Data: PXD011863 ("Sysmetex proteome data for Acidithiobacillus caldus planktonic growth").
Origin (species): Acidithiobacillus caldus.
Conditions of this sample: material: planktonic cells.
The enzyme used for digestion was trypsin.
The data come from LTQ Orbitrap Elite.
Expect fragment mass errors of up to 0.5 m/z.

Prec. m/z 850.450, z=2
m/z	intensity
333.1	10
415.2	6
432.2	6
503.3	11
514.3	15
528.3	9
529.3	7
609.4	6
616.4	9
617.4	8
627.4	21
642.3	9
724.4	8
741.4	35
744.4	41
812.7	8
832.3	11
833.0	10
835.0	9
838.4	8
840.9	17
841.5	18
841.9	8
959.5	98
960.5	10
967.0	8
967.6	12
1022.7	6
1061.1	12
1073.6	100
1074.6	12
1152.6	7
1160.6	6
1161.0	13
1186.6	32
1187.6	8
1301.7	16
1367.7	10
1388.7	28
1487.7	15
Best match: IVVSDINPDMLAVGEK
Conf.: 99%
Modifications: none | Intensity explained: 79% | Backbone bonds with an ion: 11 of 15 | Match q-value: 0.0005 | Protein match: Ubiquinone/menaquinone biosynthesis C-methyltransferase UbiE (ubiE, A0A1E7YLS4) | Species: Acidithiobacillus caldus | Precursor neutral mass: 1698.885 Da
Annotated peaks: 1073.6 [y10] | 959.5 [y9] | 744.4 [y14²⁺] | 741.4 [b7] | 1186.6 [y11] | 1388.7 [y13] | 627.4 [b6] | 841.5 [p-H2O²⁺] | 1301.7 [y12] | 514.3 [b5] | 1487.7 [y14] | 1074.6 [y10 isotope] | 503.3 [y5] | 960.5 [y9 isotope] | 333.1 [y3] | 1367.7 [b13] | 528.3 [y10-H2O²⁺] | 642.3 [y12-H2O²⁺] | 616.4 [y6] | 724.4 [b7-NH3] | 1187.6 [y11 isotope] | 838.4 [b8] | 432.2 [y4] | 415.2 [y4-NH3] | 609.4 [b6-H2O]